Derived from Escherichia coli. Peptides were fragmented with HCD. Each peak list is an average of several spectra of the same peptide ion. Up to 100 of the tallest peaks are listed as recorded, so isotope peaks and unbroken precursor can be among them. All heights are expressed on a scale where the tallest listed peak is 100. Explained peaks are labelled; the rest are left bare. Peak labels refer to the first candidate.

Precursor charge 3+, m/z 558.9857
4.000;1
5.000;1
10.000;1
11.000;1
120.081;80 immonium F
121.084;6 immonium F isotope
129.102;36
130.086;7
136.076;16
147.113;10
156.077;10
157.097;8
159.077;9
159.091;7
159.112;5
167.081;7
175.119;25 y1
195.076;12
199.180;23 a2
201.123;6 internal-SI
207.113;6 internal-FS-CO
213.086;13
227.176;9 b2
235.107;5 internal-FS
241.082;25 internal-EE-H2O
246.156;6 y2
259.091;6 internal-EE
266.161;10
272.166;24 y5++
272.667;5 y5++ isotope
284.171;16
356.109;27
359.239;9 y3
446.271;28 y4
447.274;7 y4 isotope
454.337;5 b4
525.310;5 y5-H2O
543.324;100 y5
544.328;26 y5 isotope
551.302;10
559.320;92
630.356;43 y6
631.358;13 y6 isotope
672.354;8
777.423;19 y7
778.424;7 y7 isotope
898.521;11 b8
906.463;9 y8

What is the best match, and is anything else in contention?
ILKVSVEEFSPSIAR
Est. probability: 99%

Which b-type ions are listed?
b2, b4 and b8.

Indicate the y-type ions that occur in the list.
y1, y2, y3, y4, y5, y6, y7 and y8.

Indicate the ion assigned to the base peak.
m/z 543.324 is due to y5, that is, the last 5 residues (PSIAR), charge 1+.